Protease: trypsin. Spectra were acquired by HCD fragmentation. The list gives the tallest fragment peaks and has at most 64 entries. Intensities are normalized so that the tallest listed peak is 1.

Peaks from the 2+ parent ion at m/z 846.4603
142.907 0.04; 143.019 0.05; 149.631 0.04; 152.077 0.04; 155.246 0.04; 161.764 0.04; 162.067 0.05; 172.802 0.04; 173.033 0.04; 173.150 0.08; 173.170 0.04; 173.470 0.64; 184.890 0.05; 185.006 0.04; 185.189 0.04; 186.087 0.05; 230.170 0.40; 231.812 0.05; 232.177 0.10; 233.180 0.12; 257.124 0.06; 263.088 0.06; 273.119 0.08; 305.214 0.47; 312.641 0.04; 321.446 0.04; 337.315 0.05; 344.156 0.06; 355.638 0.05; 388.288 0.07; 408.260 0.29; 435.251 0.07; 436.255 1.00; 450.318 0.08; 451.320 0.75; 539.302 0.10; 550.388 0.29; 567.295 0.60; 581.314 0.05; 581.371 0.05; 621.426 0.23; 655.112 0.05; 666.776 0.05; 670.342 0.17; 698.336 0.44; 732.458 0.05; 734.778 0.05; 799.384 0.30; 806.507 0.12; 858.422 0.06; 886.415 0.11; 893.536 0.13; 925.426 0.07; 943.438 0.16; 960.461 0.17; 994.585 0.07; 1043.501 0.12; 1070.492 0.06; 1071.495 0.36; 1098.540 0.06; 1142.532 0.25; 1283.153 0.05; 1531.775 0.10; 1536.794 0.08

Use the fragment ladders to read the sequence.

The neutral mass is 1690.906 Da for the 2+ precursor at m/z 846.4603.

Start at 19.018 (water plus a proton) and follow the y series from the C-terminus:
y1 451.320: +432.302 = K(+304.21)
y2 550.388: +99.068 = V
y3 621.426: +71.038 = A
y5 806.507: +185.081 = a gap, perhaps A + N, or G + Q
y6 893.536: +87.029 = S
y7 994.585: +101.049 = T
Spacing between the final y ion and MH+: 697.33 = a gap that this step does not resolve

b ladder as read from the N-terminus, with a proton (1.007) as the base:
b1 436.255: +435.248 = M with the terminal +304.21
b2 567.295: +131.040 = M
b3 698.336: +131.041 = M
b4 799.384: +101.048 = T
b5 886.415: +87.031 = S
b6 943.438: +57.023 = G
b7 1071.495: +128.057 = Q
b8 1142.532: +71.037 = A
From: last b ion; to: whole peptide (MH+ - H2O); difference: 531.37 = a gap, perhaps K(+304.21) + V

The match is the peptide (+304.21)-MMMTSGQAVK(+304.21). Its calculated mass is 1690.903 Da.

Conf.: secure
Marked peaks:
451.320: y1
550.388: y2
621.426: y3
806.507: y5
893.536: y6
994.585: y7
436.255: b1
567.295: b2
698.336: b3
799.384: b4
886.415: b5
943.438: b6
1071.495: b7
1142.532: b8
732.458: y4-NH3
925.426: b6-H2O
408.260: a1
539.302: a2
670.342: a3
858.422: a5
1043.501: a7
186.087: internal-GQ
257.124: internal-GQA
263.088: internal-MM
273.119: internal-SGQ
344.156: internal-SGQA
305.214: intact tag